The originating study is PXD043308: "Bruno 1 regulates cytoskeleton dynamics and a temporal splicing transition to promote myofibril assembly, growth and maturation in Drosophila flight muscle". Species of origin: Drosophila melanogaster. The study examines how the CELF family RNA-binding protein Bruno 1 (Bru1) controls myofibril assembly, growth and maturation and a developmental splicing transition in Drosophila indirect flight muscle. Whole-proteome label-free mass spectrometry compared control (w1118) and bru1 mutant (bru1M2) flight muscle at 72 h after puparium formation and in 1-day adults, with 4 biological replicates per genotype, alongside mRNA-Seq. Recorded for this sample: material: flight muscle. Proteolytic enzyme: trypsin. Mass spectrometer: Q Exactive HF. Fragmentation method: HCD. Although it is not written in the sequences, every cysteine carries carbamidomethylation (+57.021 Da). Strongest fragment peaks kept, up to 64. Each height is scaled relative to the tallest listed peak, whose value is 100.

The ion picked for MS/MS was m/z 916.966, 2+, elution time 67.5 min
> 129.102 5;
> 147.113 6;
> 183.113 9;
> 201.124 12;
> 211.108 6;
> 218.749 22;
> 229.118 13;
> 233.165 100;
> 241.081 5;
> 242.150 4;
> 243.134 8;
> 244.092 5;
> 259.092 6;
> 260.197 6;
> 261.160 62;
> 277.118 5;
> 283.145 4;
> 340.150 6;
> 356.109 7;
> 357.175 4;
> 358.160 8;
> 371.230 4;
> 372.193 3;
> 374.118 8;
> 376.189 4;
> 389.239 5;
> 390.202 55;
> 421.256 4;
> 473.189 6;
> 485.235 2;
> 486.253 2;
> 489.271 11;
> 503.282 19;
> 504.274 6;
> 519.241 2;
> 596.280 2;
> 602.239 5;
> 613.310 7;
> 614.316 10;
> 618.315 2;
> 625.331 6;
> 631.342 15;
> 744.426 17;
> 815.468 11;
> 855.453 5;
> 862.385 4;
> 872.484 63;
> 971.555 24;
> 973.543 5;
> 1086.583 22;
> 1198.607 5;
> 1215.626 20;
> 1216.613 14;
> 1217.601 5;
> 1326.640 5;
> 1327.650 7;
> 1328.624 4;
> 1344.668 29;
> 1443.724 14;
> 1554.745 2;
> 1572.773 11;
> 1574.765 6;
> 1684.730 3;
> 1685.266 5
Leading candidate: FIEVEEDVGALQNELK (prob. 99%)
Calculated mass: 1831.9204 Da
Matched intensity: 84%
Backbone bonds with an ion: 14 of 15
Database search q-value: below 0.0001
Taxon: Drosophila melanogaster
Residues the ladder does not order: F1-I2
Assignments: 147.113: y1; 260.197: y2; 389.239: y3; 503.282: y4; 631.342: y5; 744.426: y6; 815.468: y7; 872.484: y8; 971.555: y9; 1086.583: y10; 1215.626: y11; 1344.668: y12; 1443.724: y13; 1572.773: y14; 261.160: b2; 390.202: b3; 489.271: b4; 618.315: b5; 862.385: b7; 129.102: y1-H2O; 371.230: y3-H2O; 486.253: y4-NH3; 614.316: y5-NH3; 855.453: y8-NH3; 1198.607: y11-NH3; 1327.650: y12-NH3; 372.193: b3-H2O; 233.165: a2; 201.124: internal-EV-CO; 211.108: internal-EV-H2O; 229.118: internal-EV; 241.081: internal-EE-H2O; 242.150: internal-LQ; 243.134: internal-IE; 244.092: internal-NE; 259.092: internal-EE; 340.150: internal-EVE-H2O; 356.109: internal-EED-H2O; 357.175: internal-NEL; 358.160: internal-EVE; 374.118: internal-EED; 473.189: internal-VEED; 485.235: internal-LQNE